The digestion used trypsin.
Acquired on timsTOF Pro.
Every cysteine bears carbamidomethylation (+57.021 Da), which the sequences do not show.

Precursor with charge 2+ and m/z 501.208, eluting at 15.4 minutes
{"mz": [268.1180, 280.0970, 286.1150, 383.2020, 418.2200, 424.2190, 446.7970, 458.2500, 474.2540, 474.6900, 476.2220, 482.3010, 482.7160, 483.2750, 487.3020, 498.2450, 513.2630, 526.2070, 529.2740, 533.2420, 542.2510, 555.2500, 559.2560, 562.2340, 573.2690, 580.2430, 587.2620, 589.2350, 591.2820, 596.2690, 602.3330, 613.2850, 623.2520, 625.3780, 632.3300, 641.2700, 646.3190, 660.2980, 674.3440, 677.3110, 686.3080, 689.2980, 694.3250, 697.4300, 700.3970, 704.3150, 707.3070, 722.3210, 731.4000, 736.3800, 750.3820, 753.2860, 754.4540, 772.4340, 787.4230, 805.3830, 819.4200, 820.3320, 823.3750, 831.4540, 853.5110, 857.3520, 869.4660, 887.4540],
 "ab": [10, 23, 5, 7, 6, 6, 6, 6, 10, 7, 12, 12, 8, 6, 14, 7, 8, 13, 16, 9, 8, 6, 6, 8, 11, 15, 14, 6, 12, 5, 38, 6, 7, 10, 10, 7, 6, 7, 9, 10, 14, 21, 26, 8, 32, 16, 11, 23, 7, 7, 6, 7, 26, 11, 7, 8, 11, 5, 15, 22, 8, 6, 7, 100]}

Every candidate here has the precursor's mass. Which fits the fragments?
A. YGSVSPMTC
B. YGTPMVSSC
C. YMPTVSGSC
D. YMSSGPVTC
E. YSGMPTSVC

Option D. Ion types: b and y; matched: 4 for A, 1 for B, 2 for C, 8 for D and 1 for E.

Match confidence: secure, 99%
Ion assignments: y2 (280.0970); y4 (476.2220); y5 (533.2420); y7 (707.3070); b5 (526.2070); b6 (623.2520); b7 (722.3210); b8 (823.3750); y7-18 (689.2980); y8-18 (820.3320); b7-18 (704.3150); a7 (694.3250)